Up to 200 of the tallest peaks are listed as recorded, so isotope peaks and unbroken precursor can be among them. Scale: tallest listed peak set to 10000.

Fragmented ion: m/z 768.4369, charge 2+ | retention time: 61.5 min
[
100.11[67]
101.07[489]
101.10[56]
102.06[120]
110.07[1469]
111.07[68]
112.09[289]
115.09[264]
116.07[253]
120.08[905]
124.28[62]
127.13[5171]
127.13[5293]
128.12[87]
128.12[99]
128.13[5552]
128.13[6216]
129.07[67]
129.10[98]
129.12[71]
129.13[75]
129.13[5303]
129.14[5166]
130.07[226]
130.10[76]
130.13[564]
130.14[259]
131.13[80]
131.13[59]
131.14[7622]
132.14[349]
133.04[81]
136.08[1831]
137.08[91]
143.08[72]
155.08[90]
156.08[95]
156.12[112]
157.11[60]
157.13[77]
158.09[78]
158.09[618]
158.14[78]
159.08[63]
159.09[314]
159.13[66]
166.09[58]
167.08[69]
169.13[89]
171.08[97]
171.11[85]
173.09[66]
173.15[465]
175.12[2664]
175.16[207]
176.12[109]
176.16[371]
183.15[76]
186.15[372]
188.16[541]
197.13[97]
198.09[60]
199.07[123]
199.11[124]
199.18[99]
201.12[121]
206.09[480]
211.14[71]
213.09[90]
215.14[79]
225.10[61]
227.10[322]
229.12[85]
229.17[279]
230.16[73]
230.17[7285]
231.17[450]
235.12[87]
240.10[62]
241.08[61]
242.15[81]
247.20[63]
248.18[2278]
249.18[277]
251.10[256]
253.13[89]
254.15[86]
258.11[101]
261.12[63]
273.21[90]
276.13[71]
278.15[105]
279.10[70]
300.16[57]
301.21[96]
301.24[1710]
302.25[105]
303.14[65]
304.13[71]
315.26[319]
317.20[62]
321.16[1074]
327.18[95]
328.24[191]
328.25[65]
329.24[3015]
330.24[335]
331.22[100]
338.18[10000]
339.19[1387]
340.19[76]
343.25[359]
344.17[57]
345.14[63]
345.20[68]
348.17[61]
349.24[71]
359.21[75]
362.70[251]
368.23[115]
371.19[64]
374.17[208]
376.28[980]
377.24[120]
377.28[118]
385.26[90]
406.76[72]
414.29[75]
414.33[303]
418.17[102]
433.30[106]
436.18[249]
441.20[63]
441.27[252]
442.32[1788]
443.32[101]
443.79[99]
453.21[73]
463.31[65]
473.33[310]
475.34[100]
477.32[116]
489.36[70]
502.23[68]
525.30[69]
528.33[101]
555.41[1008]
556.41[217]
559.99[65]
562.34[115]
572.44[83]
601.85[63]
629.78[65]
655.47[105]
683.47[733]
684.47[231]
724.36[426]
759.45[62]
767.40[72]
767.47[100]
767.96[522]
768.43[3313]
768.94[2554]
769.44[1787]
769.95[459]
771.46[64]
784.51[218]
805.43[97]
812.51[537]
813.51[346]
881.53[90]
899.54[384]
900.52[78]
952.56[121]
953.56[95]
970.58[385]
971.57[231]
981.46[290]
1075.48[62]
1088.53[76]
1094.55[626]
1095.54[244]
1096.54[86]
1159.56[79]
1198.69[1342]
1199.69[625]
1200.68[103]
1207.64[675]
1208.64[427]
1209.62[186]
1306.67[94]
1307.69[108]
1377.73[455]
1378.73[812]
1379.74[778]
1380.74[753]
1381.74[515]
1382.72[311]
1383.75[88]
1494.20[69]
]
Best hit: (+229.16)-VILQESALDYR (99%)
Modified residues: a TMT 6/10/11-plex tag on the N-terminus; Precursor error: +2.2 ppm; Share of listed intensity explained: 79%; Backbone bonds with an ion: 10 of 10
Peaks accounted for: 175.12 = y1 | 338.18 = y2 | 453.21 = y3 | 724.36 = y6 | 981.46 = y8 | 1094.55 = y9 | 1207.64 = y10 | 329.24 = b1 | 442.32 = b2 | 555.41 = b3 | 683.47 = b4 | 812.51 = b5 | 899.54 = b6 | 970.58 = b7 | 1198.69 = b9 | 157.11 = y1-H2O | 158.09 = y1-NH3 | 321.16 = y2-NH3 | 436.18 = y3-NH3 | 881.53 = b6-H2O | 952.56 = b7-H2O | 301.24 = a1 | 414.33 = a2 | 655.47 = a4 | 784.51 = a5 | 768.43 = p(2+) | 159.08 = int SA | 201.12 = int LD-CO | 229.12 = int LD | 240.10 = int QE-H2O | 242.15 = int LQ | 251.10 = int DY-CO | 258.11 = int QE | 279.10 = int DY | 300.16 = int ALD | 345.14 = int QES | 371.19 = int LQE | 101.07 = imm(Q) | 102.06 = imm(E) | 112.09 = imm(R-NH3) | 136.08 = imm(Y) | 230.17 = whole tag | 127.13 = reporter ion | 127.13 = reporter ion | 128.12 = reporter ion | 128.12 = reporter ion | 128.13 = reporter ion | 128.13 = reporter ion | 129.12 = reporter ion | 129.13 = reporter ion | 129.13 = reporter ion | 129.14 = reporter ion | 130.13 = reporter ion | 130.14 = reporter ion | 131.13 = reporter ion | 131.13 = reporter ion | 131.14 = reporter ion | 132.14 = reporter ion isotope | 137.08 = imm(Y) isotope | 176.12 = y1 isotope | 231.17 = whole tag isotope | 302.25 = a1 isotope | 330.24 = b1 isotope | 339.19 = y2 isotope | 340.19 = y2 2nd isotope | 443.32 = b2 isotope | 556.41 = b3 isotope | 684.47 = b4 isotope | 768.94 = p(2+) isotope | 769.44 = p(2+) 2nd isotope | 813.51 = b5 isotope | 953.56 = b7-H2O isotope | 1095.54 = y9 isotope | 1096.54 = y9 2nd isotope | 1199.69 = b9 isotope | 1208.64 = y10 isotope

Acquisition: Sample from Oreochromis niloticus niloticus. The sample: fraction: 10. The protein sample was treated with trypsin for digestion. The measurements used Q Exactive as the mass spectrometer and HCD for fragmentation.